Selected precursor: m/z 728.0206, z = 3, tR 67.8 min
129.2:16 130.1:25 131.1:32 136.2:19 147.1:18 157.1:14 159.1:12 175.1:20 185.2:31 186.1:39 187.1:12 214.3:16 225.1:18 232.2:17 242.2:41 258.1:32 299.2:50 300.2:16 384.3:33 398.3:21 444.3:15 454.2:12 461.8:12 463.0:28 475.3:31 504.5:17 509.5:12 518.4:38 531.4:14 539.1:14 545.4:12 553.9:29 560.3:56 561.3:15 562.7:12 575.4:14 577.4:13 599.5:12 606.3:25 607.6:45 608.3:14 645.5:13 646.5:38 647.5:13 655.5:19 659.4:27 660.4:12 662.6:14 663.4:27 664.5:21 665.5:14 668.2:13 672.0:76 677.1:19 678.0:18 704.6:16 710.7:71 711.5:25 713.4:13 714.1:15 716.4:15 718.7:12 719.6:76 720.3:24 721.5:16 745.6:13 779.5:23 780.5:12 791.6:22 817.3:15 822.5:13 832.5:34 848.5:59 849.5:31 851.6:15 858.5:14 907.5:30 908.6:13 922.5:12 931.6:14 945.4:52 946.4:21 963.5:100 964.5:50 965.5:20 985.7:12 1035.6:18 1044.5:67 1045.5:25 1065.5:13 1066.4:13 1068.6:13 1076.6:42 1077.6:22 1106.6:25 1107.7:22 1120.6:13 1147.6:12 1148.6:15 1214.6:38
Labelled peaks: 175.1 -> y1 | 232.2 -> y2 | 475.3 -> y4 | 606.3 -> y5 | 848.5 -> y8 | 963.5 -> y9 | 1076.6 -> y10 | 1147.6 -> y11 | 185.2 -> b2 | 779.5 -> b8 | 1035.6 -> b10 | 518.4 -> b10 2+ | 1106.6 -> b11 | 553.9 -> b11 2+ | 945.4 -> y9-H2O | 575.4 -> b6-H2O | 509.5 -> b10-H2O 2+ | 907.5 -> b9 or y17 2+ | 159.1 -> Imm-W | 780.5 -> b8 M+1 | 849.5 -> y8 M+1 | 946.4 -> y9-H2O M+1 | 964.5 -> y9 M+1 | 1077.6 -> y10 M+1 | 1107.7 -> b11 M+1
Candidate: LAIAHSADQQALN[Deamidated]GGQMGWGR (0.40); anything else (0.60)

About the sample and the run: Digestion was done with trypsin. Which instrument and fragmentation? Orbitrap Fusion and HCD. Fragment masses are of low resolution, good to about 0.5 m/z.